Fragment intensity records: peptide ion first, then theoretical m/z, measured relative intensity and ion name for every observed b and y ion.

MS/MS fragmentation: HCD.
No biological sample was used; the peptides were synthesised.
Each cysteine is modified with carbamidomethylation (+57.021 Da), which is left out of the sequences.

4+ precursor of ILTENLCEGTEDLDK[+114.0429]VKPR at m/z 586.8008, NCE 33
175.1190 [160] y1
227.1754 [380] b2
272.1717 [549] y2
328.2231 [60] b3
371.2401 [60] y5^2+
400.2667 [310] y3
428.7536 [100] y6^2+
457.2657 [70] b4
485.2956 [220] y7^2+
499.3351 [170] y4
542.8091 [330] y8^2+
554.2701 [190] y13^3+
571.3086 [410] b5
607.3304 [370] y9^2+
657.8542 [260] y10^2+
684.3926 [180] b6
686.3650 [999] y11^2+
741.4730 [220] y5
750.8863 [559] y12^2+
830.9016 [500] y13^2+
856.4999 [250] y6
887.4436 [110] y14^2+
944.4651 [170] y15^2+
969.5840 [150] y7
973.4659 [40] b8
1084.6110 [140] y8
1213.6536 [60] y9
1371.7227 [50] y11

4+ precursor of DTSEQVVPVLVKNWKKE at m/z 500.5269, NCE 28
148.0604 [80] y1
217.0819 [80] b2
276.1554 [50] y2
414.2519 [190] y10^3+
433.1565 [20] b4
447.2747 [10] y11^3+
522.8137 [80] y8^2+
522.9837 [10] y13^3+
561.2151 [120] b5
572.3478 [40] y9^2+
590.3297 [10] y4
620.8743 [999] y10^2+
660.2835 [210] b6
670.4084 [50] y11^2+
704.3726 [20] y5
719.9427 [30] y12^2+
783.9719 [20] y13^2+
832.4676 [20] y6
931.5359 [20] y7
1044.6200 [30] y8

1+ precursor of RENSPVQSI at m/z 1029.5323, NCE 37
132.1019 [311] y1
286.1510 [999] b2
400.1939 [621] b3
487.2259 [977] b4
543.3137 [733] y5
630.3457 [289] y6
683.3471 [577] b6
811.4057 [488] b7
898.4377 [466] b8

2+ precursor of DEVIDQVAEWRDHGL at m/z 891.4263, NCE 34
245.0768 [999] b2
326.1823 [60] y3
344.1452 [549] b3
441.2092 [40] y4
457.2293 [90] b4
492.2383 [20] y8^2+
572.2562 [50] b5
597.3104 [140] y5
605.8018 [30] y10^2+
663.3153 [40] y11^2+
700.3148 [30] b6
719.8573 [30] y12^2+
769.3915 [20] y13^2+
783.3896 [300] y6
799.3832 [20] b7
825.8790 [10] b14^2+
912.4323 [150] y7
983.4694 [509] y8
1082.5377 [240] y9
1210.5963 [170] y10
1325.6233 [430] y11
1341.6433 [10] b11
1438.7074 [170] y12
1456.6703 [30] b12
1537.7758 [10] y13

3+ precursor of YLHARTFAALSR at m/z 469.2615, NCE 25
175.1190 [10] y1
262.1510 [10] y2
277.1547 [60] b2
321.1795 [10] b5^2+
371.7034 [20] b6^2+
375.2350 [20] y3
414.2136 [60] b3
445.2376 [30] b7^2+
446.2722 [50] y4
461.2669 [40] y8^2+
480.7561 [40] b8^2+
496.7854 [320] y9^2+
516.2747 [20] b9^2+
517.3093 [50] y5
565.3149 [999] y10^2+
621.8569 [120] y11^2+

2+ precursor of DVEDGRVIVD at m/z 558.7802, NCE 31
134.0448 [140] y1
215.1026 [559] b2
233.1132 [430] y2
336.6510 [30] b6^2+
344.1452 [60] b3
386.1852 [100] b7^2+
442.7273 [40] b8^2+
601.3668 [10] y5
658.3882 [290] y6
672.2947 [90] b6
771.3632 [390] b7
773.4152 [470] y7
884.4472 [849] b8
902.4578 [999] y8
983.5156 [70] b9

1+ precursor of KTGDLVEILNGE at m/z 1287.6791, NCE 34
230.1499 [40] b2
287.1714 [30] b3
319.1248 [40] y3
402.1983 [280] b4
432.2089 [30] y4
515.2824 [350] b5
545.2930 [30] y5
614.3508 [709] b6
674.3356 [20] y6
743.3934 [869] b7
856.4775 [999] b8
969.5615 [589] b9
1083.6045 [250] b10
1140.6259 [60] b11

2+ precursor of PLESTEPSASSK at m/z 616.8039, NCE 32
147.1128 [50] y1
211.1441 [679] b2
234.1448 [80] y2
321.1768 [120] y3
340.1867 [320] b3
392.2140 [70] y4
427.2187 [90] b4
479.2460 [40] y5
528.2664 [20] b5
568.2775 [10] y11^2+
576.2988 [959] y6
657.3090 [70] b6
705.3414 [140] y7
806.3890 [210] y8
893.4211 [609] y9
1022.4637 [999] y10
1135.5477 [360] y11

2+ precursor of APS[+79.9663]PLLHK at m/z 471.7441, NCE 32
147.1128 [729] y1
169.0972 [390] b2
284.1717 [519] y2
304.2000 [130] y5^2+
336.0955 [280] b3
397.2558 [220] y3
436.2255 [659] y7^2+
510.3398 [130] y4
546.2324 [80] b5
607.3926 [999] y5
774.3910 [110] y6
871.4437 [60] y7

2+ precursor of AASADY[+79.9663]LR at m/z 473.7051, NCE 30
143.0815 [360] b2
175.1190 [100] y1
230.1135 [70] b3
288.2030 [70] y2
323.6335 [20] y4^2+
359.1520 [90] y5^2+
402.6680 [80] y6^2+
438.1866 [20] y7^2+
531.2327 [240] y3
646.2596 [789] y4
717.2968 [500] y5
804.3287 [999] y6
875.3658 [70] y7